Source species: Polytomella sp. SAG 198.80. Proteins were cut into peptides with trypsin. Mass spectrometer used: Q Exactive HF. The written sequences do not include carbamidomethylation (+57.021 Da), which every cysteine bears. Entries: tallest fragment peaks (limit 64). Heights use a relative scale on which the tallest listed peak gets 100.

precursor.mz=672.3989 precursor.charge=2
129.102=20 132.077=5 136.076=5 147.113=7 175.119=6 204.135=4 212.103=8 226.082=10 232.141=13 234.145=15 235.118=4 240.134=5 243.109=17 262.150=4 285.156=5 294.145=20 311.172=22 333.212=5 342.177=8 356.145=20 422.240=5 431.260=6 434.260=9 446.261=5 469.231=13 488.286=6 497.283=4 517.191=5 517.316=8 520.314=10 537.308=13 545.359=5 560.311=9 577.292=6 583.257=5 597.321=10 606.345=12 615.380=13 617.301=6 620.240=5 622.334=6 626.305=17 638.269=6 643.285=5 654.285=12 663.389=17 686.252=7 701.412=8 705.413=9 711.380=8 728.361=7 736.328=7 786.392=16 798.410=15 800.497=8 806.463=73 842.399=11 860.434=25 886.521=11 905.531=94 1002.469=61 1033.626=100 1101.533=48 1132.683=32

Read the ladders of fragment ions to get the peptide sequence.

Given a precursor m/z of 672.3989 and a charge of 2+, the neutral mass equals 1342.783 Da.

Take water plus a proton (19.018) as the start and read the y series from the C-terminus:
y1 147.113: +128.095 = K
y2 234.145: +87.032 = S
y3 333.212: +99.067 = V
y4 434.260: +101.048 = T
y6 606.345: +172.085 = a gap that could be A + T
y7 705.413: +99.068 = V
y8 806.463: +101.050 = T
y9 905.531: +99.068 = V
y10 1033.626: +128.095 = K
Spacing between the final y ion and MH+: 310.16 = a gap that this step does not resolve

Here is the b series, read from the N-terminus and starting from a proton (1.007):
b2 212.103: +211.096 = a gap that could be N + P
b3 311.172: +99.069 = V

So far the sequence reads (211.096 Da)VKVTV(172.085 Da)TVSK, with masses in place of the unread parts.

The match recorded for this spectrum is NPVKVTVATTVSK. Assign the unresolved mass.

211.096: NP, 211.096 by calculation
172.085: AT, 172.085 by calculation
Total: 1342.782 Da calculated, 1342.783 Da from the precursor.

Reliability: 99%
Fragment assignments: 129.102 y1-18, 147.113 y1, 212.103 b2, 234.145 y2, 294.145 b3-17, 311.172 b3, 333.212 y3, 422.240 b4-17, 434.260 y4, 517.316 y10^2, 606.345 y6, 615.380 y12^2, 663.389 precursor-18^2, 705.413 y7, 806.463 y8, 905.531 y9, 1033.626 y10